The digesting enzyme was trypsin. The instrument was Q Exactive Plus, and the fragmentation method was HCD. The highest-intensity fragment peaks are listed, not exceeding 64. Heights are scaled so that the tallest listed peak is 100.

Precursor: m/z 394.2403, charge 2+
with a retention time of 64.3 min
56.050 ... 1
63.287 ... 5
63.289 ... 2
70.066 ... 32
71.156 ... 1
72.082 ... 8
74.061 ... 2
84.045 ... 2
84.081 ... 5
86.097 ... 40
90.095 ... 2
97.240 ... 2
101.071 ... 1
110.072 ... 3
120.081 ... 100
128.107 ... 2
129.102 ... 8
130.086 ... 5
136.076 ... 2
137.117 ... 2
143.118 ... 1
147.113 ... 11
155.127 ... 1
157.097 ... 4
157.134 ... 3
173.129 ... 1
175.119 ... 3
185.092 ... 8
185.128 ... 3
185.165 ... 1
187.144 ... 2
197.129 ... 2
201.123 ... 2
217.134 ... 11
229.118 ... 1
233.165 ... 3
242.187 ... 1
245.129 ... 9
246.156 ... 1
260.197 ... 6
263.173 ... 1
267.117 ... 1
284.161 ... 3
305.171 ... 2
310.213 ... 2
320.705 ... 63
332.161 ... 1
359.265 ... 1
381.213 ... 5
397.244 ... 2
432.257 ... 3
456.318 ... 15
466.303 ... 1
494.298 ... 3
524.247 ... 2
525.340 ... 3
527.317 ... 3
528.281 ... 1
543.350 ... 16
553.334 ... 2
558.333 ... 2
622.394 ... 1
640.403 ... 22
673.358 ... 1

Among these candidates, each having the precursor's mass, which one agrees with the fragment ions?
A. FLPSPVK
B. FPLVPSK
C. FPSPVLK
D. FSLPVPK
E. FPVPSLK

The answer is C, FPSPVLK. The b and y ions that match come to 4 for A, 5 for B, 10 for C, 3 for D and 7 for E.

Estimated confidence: 99%
Interpreted peaks: [(147.11, "y1"), (260.20, "y2"), (359.27, "y3"), (456.32, "y4"), (543.35, "y5"), (640.40, "y6"), (320.71, "y6(2+)"), (245.13, "b2"), (332.16, "b3"), (528.28, "b5"), (129.10, "y1-H2O"), (130.09, "y1-NH3"), (242.19, "y2-H2O"), (525.34, "y5-H2O"), (263.17, "y5-H2O(2+)"), (622.39, "y6-H2O"), (217.13, "a2"), (157.10, "PS-CO internal"), (185.09, "PS internal"), (197.13, "PV internal"), (284.16, "SPV internal"), (310.21, "PVL internal"), (381.21, "PSPV internal"), (397.24, "SPVL internal"), (494.30, "PSPVL internal"), (70.07, "imm P"), (72.08, "imm V"), (84.08, "imm K-NH3"), (86.10, "imm L/I"), (120.08, "imm F")]